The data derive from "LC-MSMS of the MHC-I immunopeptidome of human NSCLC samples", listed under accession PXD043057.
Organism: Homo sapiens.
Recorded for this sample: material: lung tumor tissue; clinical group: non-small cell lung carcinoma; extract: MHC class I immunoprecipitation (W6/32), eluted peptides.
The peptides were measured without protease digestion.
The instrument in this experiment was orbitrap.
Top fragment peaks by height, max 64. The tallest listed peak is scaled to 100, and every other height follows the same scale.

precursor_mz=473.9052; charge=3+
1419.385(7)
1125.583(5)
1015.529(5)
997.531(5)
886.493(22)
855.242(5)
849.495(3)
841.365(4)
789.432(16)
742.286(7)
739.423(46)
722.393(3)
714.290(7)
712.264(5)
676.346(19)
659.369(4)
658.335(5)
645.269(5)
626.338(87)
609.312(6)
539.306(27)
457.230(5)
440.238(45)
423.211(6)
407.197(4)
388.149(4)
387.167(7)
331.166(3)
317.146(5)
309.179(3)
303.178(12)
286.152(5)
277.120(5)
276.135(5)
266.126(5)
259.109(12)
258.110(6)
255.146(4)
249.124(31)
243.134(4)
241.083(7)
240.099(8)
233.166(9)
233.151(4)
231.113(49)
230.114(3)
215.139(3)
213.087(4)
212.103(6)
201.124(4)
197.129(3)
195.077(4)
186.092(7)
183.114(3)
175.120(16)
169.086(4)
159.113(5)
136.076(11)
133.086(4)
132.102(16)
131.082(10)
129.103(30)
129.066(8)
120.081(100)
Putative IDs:
- EFQEFLSVHQR	confident
Mods: none
Molecular formula: C64H94N18O19
Share of listed intensity explained: 62%
Backbone bonds with an ion: 9 of 10
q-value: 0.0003
Protein: Probable RNA-binding protein 19 (RBM19, Q9Y4C8)
Species: Homo sapiens
Annotated peaks: y1 (175.120) | y2 (303.178) | y3 (440.238) | y4 (539.306) | y5 (626.338) | y6 (739.423) | y7 (886.493) | y8 (1015.529) | b2 (277.120) | y2-17 (286.152) | y3-17 (423.211) | y5-17 (609.312) | y6-17 (722.393) | y8-18 (997.531) | y9-18 (1125.583) | b2-18 (259.109) | b3-18 (387.167) | b3-17 (388.149) | a2 (249.124) | int. LS-18 (183.114) | int. LS (201.124) | int. QE-28 (230.114) | int. QE-18 (240.099) | int. QE (258.110) | int. HQ (266.126) | int. FQ (276.135) | imm(F) (120.081)